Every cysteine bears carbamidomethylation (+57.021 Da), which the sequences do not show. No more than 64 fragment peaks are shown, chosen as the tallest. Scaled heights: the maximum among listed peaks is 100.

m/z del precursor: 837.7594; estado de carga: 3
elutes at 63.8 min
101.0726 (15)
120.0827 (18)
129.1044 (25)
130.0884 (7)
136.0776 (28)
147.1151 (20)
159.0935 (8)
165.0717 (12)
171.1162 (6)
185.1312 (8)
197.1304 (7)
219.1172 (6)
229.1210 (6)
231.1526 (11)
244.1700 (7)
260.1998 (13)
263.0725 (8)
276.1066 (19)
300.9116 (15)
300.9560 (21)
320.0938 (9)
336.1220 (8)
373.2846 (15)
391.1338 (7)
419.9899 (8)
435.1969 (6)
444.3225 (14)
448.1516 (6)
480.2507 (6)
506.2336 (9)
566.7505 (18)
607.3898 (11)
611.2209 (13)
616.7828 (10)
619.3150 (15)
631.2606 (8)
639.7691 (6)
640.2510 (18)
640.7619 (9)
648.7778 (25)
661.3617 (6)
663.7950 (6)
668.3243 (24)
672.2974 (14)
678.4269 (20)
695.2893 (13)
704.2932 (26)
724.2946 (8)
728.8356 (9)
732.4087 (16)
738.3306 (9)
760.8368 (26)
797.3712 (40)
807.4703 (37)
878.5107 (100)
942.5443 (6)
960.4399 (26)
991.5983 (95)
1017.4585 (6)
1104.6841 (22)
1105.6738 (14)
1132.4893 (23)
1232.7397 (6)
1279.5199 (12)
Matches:
- M[+15.9949]VHNGIEYGDM[+15.9949]QLIAEAYALLK	0.99
Mods: oxidation on M1 and oxidation on M11
Chemical formula: C111H175N27O35S2
Precursor mass error: +15.1 ppm
Share of listed intensity explained: 70%
Bonds covered: 16 of 21
Precursor neutral mass: 2510.256 Da
Order not fixed by the main ion series: M1-I6
Assignments: y1 at 147.1151, y2 at 260.1998, y3 at 373.2846, y4 at 444.3225, y5 at 607.3898, y6 at 678.4269, y7 at 807.4703, y8 at 878.5107, y9 at 991.5983, y10 at 1104.6841, y11 at 1232.7397, b6 at 668.3243, b7 at 797.3712, b8 at 960.4399, b9 at 1017.4585, b10 at 1132.4893, b10++ at 566.7505, b11 at 1279.5199, b12++ at 704.2932, b13++ at 760.8368, y1-H2O at 129.1044, y1-NH3 at 130.0884, b11-H2O++ at 631.2606, b12-H2O++ at 695.2893, a2 at 219.1172, GI internal at 171.1162, IA internal at 185.1312, DM[+15.9949] internal at 263.0725, M[+15.9949]Q internal at 276.1066, GDM[+15.9949] internal at 320.0938, YGD internal at 336.1220, DM[+15.9949]Q internal at 391.1338, GDM[+15.9949]Q internal at 448.1516, immonium Q at 101.0726, immonium Y at 136.0776

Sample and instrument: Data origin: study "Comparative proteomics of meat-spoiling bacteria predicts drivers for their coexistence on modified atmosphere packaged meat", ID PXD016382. The sample: material: bacterial cells; medium: meat simulation medium; time: exponential growth phase. The digestion used trypsin. Which instrument and fragmentation? Q Exactive HF-X and HCD.